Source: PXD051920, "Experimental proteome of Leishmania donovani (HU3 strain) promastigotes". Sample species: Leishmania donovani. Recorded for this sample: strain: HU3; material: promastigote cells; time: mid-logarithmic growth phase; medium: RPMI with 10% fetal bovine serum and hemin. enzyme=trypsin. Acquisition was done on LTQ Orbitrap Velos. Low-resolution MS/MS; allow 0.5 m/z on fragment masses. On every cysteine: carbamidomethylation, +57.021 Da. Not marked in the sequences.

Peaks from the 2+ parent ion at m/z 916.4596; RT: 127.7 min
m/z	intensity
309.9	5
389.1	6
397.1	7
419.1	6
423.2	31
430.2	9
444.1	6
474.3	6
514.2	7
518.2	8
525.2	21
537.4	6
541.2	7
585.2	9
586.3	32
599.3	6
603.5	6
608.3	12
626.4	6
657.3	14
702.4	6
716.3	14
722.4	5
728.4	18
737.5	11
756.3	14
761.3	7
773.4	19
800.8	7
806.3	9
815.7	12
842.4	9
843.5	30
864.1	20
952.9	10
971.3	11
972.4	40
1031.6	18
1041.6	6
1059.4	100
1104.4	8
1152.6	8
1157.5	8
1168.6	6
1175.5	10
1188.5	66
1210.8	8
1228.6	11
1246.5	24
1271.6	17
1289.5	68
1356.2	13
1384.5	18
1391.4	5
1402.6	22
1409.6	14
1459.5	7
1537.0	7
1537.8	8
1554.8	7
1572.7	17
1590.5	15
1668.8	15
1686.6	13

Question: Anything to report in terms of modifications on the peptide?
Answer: No modification to report.

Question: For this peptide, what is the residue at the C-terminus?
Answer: K = lysine.

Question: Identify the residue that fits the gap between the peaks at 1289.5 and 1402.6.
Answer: The two peaks differ by 113.1; this matches leucine or isoleucine (L/I), residue mass 113.1.

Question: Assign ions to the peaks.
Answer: 423.2 is y3, 430.2 is b5, 525.2 is b6-H2O, 586.3 is y4, 626.4 is b7-H2O, 657.3 is y5, 728.4 is y6, 773.4 is b8, 842.4 is b9-H2O, 843.5 is y7, 972.4 is y8, 1041.6 is y9-H2O, 1059.4 is y9, 1104.4 is b11, 1157.5 is b12-H2O, 1175.5 is b12, 1188.5 is y10, 1228.6 is b13-H2O, 1246.5 is b13, 1271.6 is y11-H2O, 1289.5 is y11, 1402.6 is y12, 1409.6 is b14, 1572.7 is b15

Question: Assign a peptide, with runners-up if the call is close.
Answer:
#1 AVASTLTESEDAAYYIK: 0.99